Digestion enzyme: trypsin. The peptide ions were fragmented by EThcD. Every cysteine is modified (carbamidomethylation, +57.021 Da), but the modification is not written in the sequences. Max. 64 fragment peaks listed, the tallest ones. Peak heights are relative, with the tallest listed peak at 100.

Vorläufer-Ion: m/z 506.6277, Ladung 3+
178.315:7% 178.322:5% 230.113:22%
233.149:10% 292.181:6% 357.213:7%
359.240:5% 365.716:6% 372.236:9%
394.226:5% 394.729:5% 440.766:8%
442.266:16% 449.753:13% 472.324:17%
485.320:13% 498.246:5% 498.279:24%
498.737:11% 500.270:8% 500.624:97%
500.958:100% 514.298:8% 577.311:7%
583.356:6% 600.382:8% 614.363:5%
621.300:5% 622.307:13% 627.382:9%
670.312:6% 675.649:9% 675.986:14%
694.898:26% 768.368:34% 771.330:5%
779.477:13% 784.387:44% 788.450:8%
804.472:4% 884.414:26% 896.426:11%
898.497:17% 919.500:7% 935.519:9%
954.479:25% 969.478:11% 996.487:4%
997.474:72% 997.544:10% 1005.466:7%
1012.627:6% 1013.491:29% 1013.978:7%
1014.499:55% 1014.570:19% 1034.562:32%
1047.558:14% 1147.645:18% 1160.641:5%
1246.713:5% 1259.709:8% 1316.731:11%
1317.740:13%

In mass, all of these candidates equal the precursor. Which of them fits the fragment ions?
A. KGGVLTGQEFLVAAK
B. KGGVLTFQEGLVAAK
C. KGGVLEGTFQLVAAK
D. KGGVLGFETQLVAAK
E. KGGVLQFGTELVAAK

E (KGGVLQFGTELVAAK). Count of matched b, y, c and z ions: 13 for A, 13 for B, 13 for C, 13 for D and 24 for E.

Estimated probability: 0.99
Labelled peaks:
292.181 b6 2+
357.213 y7-H2O 2+
359.240 c4
365.716 b7 2+
372.236 z4
394.226 b8 2+
394.729 y8 2+
472.324 c5
485.320 z5
500.270 b10-H2O 2+
500.624 prec-H2O 3+
500.958 prec-H2O 3+ isotope
583.356 b6
600.382 c6
614.363 z6
694.898 c14 2+
788.450 y8
804.472 c8
919.500 z9
935.519 y9
1034.562 c10
1047.558 z10
1147.645 c11
1160.641 z11
1246.713 c12
1259.709 z12
1316.731 z13
1317.740 c13